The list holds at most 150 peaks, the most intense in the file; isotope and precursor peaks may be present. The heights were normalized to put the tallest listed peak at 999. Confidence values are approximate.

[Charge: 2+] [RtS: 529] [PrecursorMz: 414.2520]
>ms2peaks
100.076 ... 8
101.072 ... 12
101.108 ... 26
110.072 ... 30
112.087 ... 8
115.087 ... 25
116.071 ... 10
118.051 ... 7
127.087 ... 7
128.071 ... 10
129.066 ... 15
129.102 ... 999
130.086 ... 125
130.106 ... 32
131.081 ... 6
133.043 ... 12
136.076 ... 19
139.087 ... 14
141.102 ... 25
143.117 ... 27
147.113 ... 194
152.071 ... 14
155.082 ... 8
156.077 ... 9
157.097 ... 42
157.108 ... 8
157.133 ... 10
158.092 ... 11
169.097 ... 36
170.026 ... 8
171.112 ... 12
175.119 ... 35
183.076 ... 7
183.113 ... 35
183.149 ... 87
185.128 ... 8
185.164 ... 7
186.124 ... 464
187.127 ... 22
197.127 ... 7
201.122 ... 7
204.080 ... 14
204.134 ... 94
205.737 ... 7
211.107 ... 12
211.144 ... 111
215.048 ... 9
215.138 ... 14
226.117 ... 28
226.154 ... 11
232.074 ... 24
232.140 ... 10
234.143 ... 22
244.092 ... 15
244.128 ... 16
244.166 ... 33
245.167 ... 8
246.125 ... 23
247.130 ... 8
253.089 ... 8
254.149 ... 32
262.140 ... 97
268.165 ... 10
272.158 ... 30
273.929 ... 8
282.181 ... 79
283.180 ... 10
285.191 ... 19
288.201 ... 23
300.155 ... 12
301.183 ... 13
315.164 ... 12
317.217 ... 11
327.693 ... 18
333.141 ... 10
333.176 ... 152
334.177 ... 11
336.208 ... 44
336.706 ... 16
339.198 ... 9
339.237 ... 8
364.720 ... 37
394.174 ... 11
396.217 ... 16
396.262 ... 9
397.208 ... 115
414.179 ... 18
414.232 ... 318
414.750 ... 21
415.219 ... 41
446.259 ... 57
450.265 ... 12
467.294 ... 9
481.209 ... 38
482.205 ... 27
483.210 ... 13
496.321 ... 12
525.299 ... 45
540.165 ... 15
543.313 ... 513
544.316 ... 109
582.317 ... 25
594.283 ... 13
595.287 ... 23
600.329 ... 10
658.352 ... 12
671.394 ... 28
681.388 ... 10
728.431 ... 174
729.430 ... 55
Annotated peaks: 147.113 is y1 +K, 262.140 is y2 +D, 333.176 is y3 +A, 446.259 is y4 +L, 543.313 is y5 +P, 272.158 is y5^2, 336.208 is y6^2 +K, 728.431 is y7 +G, 364.720 is y7^2, 157.097 is b2 +VG, 285.191 is b3 +K, 681.388 is b7, 130.086 is y1-NH3, 244.128 is y2-H2O, 315.164 is y3-H2O, 525.299 is y5-H2O, 327.693 is y6-NH3^2, 139.087 is b2-H2O, 268.165 is b3-NH3, 183.113 is b4-NH3^2, 129.102 is a2, 157.133 is internal-LA-CO, 183.149 is internal-PL-CO, 185.128 is internal-LA, 186.124 is internal-GK, 211.144 is internal-PL, 226.154 is internal-KP, 282.181 is internal-PLA, 300.155 is internal-LAD, 339.237 is internal-KPL, 396.262 is internal-GKPL, 397.208 is internal-PLAD, 101.108 is immonium K, 130.106 is a2 13C, 187.127 is internal-GK 13C, 334.177 is y3 13C, 336.706 is y6^2 13C, 544.316 is y5 13C, 729.430 is y7 13C
Call: VGKPLADK
P(correct): 99%
Not ruled out: n/a
Modifications: none
Molecular formula: C37H66N10O11
Mass error: -2.2 ppm
Cleavages seen: 7 of 7
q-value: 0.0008
Observed mass: 826.489 Da

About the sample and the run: The digesting enzyme was trypsin. For these measurements the instrument was Q Exactive HF and fragmentation was done by HCD.